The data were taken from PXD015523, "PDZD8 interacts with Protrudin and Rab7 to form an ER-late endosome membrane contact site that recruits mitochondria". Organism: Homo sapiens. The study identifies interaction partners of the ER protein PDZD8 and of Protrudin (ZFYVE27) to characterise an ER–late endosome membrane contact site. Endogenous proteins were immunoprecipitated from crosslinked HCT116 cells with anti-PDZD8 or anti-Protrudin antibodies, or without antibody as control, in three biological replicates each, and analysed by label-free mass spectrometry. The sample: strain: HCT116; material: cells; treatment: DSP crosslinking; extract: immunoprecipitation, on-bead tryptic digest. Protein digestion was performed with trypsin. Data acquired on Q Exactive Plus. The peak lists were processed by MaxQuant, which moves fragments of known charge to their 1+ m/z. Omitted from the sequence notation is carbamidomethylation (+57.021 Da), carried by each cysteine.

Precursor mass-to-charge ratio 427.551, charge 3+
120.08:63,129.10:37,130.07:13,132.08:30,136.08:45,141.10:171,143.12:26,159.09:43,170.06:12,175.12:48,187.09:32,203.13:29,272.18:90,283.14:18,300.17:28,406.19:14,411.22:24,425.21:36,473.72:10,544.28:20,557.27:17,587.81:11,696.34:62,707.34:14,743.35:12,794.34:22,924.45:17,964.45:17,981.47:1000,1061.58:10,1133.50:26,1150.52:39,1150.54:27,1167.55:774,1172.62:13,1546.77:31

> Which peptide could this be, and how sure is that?
LWGIDRDSYR
Assignment confidence: 99%

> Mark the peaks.
- imm. Y, 136.08
- imm. W, 159.09
- y1, 175.12
- a2, 272.18
- b2, 300.17
- y6(2+), 406.19
- y3, 425.21
- y5, 696.34
- y6-17, 794.34
- y7, 924.45
- y8-17, 964.45
- y8, 981.47
- y9-17, 1150.52
- y9, 1167.55

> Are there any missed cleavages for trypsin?
1 left uncut: after R6.